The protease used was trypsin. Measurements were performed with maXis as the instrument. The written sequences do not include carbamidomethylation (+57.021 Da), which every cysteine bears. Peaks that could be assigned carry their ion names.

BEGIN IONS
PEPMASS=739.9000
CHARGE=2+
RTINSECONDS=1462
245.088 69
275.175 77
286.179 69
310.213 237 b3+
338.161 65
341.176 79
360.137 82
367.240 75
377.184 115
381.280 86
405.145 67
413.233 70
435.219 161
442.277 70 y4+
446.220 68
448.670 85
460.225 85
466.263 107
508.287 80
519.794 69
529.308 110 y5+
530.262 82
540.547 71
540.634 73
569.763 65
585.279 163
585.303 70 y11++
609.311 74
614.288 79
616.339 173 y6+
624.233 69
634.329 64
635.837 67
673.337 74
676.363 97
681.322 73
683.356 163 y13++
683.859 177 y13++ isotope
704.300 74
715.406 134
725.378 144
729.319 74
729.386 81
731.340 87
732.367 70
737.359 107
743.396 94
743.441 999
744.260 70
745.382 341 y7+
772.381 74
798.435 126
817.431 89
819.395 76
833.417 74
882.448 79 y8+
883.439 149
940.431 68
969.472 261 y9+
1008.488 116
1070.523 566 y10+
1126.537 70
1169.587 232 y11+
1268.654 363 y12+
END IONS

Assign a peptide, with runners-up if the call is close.
LPVVTSHESSPVAR (99%)

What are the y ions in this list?
y4, y5, y6, y7, y8, y9, y10, y11, y12 and y13.